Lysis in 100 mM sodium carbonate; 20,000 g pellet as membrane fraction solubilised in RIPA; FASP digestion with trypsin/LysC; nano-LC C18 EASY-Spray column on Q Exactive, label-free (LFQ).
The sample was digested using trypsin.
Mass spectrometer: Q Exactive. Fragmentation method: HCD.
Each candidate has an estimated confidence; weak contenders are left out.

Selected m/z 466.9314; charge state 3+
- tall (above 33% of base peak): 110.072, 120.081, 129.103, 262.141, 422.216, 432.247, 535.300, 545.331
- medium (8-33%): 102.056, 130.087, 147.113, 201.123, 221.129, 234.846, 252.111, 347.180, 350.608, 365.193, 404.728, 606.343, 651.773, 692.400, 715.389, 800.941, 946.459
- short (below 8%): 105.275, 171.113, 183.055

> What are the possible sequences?
HNIGIATFIGLDK [near certain, 99%]

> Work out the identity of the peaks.
immonium F	120.081
y4	432.247
immonium H	110.072
y5	545.331
b5	535.300
b4	422.216
y2	262.141
y1-H2O	129.103
y1	147.113
y6	692.400
b2	252.111
y1-NH3	130.087
b3-H2O	347.180
b3	365.193
b6	606.343
int(IG)	171.113

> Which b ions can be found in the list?
b2, b3, b4, b5 and b6.

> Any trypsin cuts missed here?
Missed cleavages: none.

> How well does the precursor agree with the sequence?
The deviation from the calculated m/z of 466.9295 is +4.0 ppm.